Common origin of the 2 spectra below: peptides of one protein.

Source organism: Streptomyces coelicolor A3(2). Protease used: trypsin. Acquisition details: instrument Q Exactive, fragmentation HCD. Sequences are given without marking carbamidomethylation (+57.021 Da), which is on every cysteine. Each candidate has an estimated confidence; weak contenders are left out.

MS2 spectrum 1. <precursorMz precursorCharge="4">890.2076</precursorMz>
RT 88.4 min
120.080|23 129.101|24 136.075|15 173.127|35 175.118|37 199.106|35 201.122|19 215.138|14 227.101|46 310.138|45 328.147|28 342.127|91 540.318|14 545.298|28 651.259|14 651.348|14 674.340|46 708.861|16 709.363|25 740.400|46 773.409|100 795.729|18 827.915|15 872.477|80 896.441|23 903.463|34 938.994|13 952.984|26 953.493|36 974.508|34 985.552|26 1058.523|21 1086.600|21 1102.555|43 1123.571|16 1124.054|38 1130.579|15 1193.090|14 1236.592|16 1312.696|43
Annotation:
y6+ 773.409
internal PED 342.127
y7+ 872.477
y5+ 674.340
b8+ 740.400
internal PE 227.101
internal PET-H2O 310.138
b11+ 1102.555
y11+ 1312.696
y1+ 175.118
b18++ iso1 953.493
internal PE-CO 199.106
b9+ 903.463
b10+ 974.508
y4+ 545.298
internal PET 328.147
b18++ 952.984
y8+ 985.552
b14++ iso1 709.363
b17++ 896.441
imm F 120.080
y9+ 1086.600
b23++ 1236.592
b14++ 708.861
imm Y 136.075
b6+ 540.318
internal TL 215.138
b13++ 651.348
Candidates, best first:
1. RAGIAAAEYAQKADFVELPEDPETLVVEQIER, probability 99%

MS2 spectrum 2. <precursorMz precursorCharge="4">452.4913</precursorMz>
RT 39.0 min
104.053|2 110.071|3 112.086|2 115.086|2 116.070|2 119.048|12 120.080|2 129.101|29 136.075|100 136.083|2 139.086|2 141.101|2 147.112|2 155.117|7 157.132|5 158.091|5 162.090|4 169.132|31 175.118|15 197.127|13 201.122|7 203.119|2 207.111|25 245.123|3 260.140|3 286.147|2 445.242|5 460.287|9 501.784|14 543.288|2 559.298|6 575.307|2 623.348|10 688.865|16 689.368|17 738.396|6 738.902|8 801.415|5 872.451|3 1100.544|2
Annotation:
imm Y 136.075
internal PV-CO 169.132
a2+ 207.111
y12++ iso1 689.368
y12++ 688.865
y1+ 175.118
y9++ 501.784
internal PV 197.127
y11++ 623.348
y4+ 460.287
y13++ iso1 738.902
y13++ 738.396
y10++ 559.298
y8++ 445.242
y7-NH3+ 801.415
y1-NH3+ 158.091
y8-NH3+ 872.451
internal MK 260.140
y2-NH3+ 245.123
imm R-NH3 112.086
y5+ 575.307
imm M 104.053
Candidates, best first:
1. YAPVMKDLASRDVVSR, probability 99%

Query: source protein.
Succinate dehydrogenase flavoprotein subunit (dhsA, Q9KZ90).

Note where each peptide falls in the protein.
YAPVMKDLASRDVVSR (276-291), RAGIAAAEYAQKADFVELPEDPETLVVEQIER (409-440).

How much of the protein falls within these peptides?
48 of 584 residues; coverage 8%.